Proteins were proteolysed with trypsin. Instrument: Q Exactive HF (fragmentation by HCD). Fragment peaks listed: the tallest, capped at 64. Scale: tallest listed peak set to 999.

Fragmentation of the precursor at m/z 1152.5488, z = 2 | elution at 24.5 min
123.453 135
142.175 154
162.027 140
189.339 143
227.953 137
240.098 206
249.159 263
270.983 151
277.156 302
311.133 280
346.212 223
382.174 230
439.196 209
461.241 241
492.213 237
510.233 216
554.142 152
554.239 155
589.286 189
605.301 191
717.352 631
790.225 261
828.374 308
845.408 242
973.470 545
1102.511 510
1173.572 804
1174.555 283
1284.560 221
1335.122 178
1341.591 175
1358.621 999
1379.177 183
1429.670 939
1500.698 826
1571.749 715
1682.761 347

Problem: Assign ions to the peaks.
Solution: 1358.621 is y15, 1429.670 is y16, 1500.698 is y17, 1173.572 is y13, 1571.749 is y18, 717.352 is y8, 973.470 is y11, 1102.511 is y12, 1682.761 is y19-NH3, 828.374 is y9-NH3, 277.156 is b2, 249.159 is a2, 845.408 is y9, 461.241 is y5, 492.213 is int YEQA, 346.212 is y4, 1284.560 is y14-NH3, 605.301 is b5, 589.286 is y6, 1341.591 is y15-NH3

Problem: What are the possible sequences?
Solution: {"LYEQAQAAAGQAEGAQGAQDAGAK": "99%"}